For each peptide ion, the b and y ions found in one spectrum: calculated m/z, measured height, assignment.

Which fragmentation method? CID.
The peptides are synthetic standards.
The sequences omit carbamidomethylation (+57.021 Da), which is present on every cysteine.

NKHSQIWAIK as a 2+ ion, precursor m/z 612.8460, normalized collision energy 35
243.145 19 b2
260.197 3 y2
331.234 5 y3
380.204 3 b3
447.733 2 b7++
467.236 3 b4
483.251 18 b8++
491.777 50 y8++
517.313 16 y4
539.793 32 b9++
555.825 13 y9++
595.295 63 b5
630.397 6 y5
708.379 6 b6
758.456 6 y6
845.488 40 y7
894.458 6 b7
965.495 11 b8
982.547 100 y8
1078.579 13 b9

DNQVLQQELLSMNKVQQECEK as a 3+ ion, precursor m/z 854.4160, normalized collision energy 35
358.136 4 b3
457.204 6 b4
565.229 1 y4
570.288 3 b5
581.780 2 y9++
647.300 4 y10++
690.816 13 y11++
693.287 2 y5
698.347 3 b6
747.358 5 y12++
803.900 5 y13++
821.346 4 y6
826.405 8 b7
868.421 4 y14++
920.414 2 y7
932.451 15 y15++
955.448 1 b8
996.480 33 y16++
999.010 2 b17++
1053.022 100 y17++
1068.532 1 b9
1102.556 49 y18++
1166.585 12 y19++
1181.616 2 b10
1208.068 1 b20++

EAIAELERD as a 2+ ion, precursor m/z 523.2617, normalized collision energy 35
201.087 16 b2
290.146 24 y2
314.171 18 b3
385.208 8 b4
419.188 45 y3
423.222 20 y7++
456.743 100 b8++
458.740 1 y8++
514.251 22 b5
532.273 85 y4
627.335 6 b6
661.315 50 y5
732.352 52 y6
756.377 4 b7
845.436 12 y7
912.479 11 b8
916.473 1 y8

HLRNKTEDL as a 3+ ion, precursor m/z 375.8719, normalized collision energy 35
132.102 9 y1
247.129 5 y2
251.150 3 b2
261.151 1 b4++
325.198 4 b5++
438.233 2 y7++
440.243 21 b7++
494.775 11 y8++
497.757 100 b8++

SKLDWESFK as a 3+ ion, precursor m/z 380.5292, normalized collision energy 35
147.113 29 y1
191.110 11 y3++
216.134 24 b2
222.626 5 b4++
255.632 6 y4++
294.181 16 y2
315.666 100 b5++
329.218 4 b3
348.671 20 y5++
380.187 1 b6++
381.213 3 y3
406.185 3 y6++
423.703 3 b7++
444.245 28 b4
462.727 20 y7++
497.237 11 b8++
510.256 43 y4
526.774 6 y8++
630.325 31 b5
696.335 5 y5
759.367 2 b6

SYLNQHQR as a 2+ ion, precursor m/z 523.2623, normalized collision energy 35
175.119 10 y1
251.103 41 b2
284.651 3 y4++
303.178 44 y2
341.673 16 y5++
364.187 12 b3
398.215 100 y6++
440.236 49 y3
478.230 5 b4
479.746 22 y7++
568.295 25 y4
606.288 6 b5
682.338 74 y5
743.347 23 b6
795.422 41 y6
871.406 10 b7

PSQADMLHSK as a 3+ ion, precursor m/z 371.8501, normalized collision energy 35
147.113 9 y1
185.092 17 b2
186.106 12 y3++
234.145 22 y2
242.648 8 y4++
308.168 100 y5++
313.151 9 b3
365.681 79 y6++
384.188 11 b4
401.200 13 y7++
440.703 18 b8++
465.229 16 y8++
484.288 63 y4
499.215 89 b5
508.745 82 y9++
615.328 18 y5
630.255 16 b6
730.355 8 y6
743.339 4 b7
801.392 14 y7

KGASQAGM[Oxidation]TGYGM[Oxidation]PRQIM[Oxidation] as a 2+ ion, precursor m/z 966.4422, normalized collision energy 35
660.350 11 y5
838.365 6 y15++
864.407 6 y7
883.919 14 b17++
902.395 100 y17++
1068.478 3 b11
1084.491 6 y9
1185.539 6 y10
1272.535 6 b13
1389.596 3 y12

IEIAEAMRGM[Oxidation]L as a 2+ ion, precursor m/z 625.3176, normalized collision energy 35
243.134 25 b2
279.137 2 y2
336.159 13 y3
356.218 12 b3
412.194 2 y7++
427.255 9 b4
447.712 2 y8++
486.253 5 b9++
492.260 34 y4
504.254 23 y9++
556.298 11 b5
559.770 100 b10++
568.776 15 y10++
694.337 36 y6
758.375 22 b7
823.380 28 y7
894.417 40 y8
914.476 42 b8
971.498 7 b9
1007.501 39 y9
1118.533 3 b10
1136.544 2 y10

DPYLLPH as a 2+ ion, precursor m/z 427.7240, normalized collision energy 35
156.077 28 y1
213.087 22 b2
253.130 39 y2
321.684 74 y5++
366.214 100 y3
370.211 38 y6++
376.150 69 b3
479.298 77 y4
489.234 52 b4
602.318 16 b5
642.361 71 y5
699.371 3 b6